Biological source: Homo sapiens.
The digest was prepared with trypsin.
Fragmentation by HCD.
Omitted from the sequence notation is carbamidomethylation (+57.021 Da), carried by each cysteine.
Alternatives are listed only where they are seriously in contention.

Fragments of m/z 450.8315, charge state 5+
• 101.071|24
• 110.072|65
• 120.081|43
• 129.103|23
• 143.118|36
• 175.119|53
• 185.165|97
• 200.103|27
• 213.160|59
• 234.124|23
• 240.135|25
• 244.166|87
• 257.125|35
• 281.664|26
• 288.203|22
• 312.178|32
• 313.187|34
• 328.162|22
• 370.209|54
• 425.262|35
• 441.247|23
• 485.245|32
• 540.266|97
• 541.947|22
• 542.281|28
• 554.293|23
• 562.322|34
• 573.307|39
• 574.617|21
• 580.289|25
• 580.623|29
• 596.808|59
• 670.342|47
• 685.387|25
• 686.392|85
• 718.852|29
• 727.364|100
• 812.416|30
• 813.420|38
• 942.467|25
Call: IAQGAAN[Deamidated]GINFLHENHHIHR [98%]
Elemental formula: C98H148N34O28
Error: +0.4 ppm
Explained intensity: 65%
Cleavages seen: 15 of 19
Species: Homo sapiens
Stretches of unproven order: I1-Q3, G8-I9, N15-H16
Fragment matches: y11^2+ 727.364, y8^2+ 540.266, Imm-H 110.072, y9^2+ 596.808, b4 370.209, y1 175.119, y10^2+ 670.342, Imm-F 120.081, y6 813.420, y3 425.262, int AQG 257.125, y4 562.322, b3 313.187, y2 312.178, y11^3+ 485.245, y13^2+ 812.416, y11-NH3^2+ 718.852, y14^3+ iso1 580.623, y13^3+ iso1 542.281, int AQ 200.103, y4^2+ 281.664, y14^3+ 580.289, y7 942.467, Imm-Q 101.071, b5 441.247, y13^3+ 541.947, int AQGA 328.162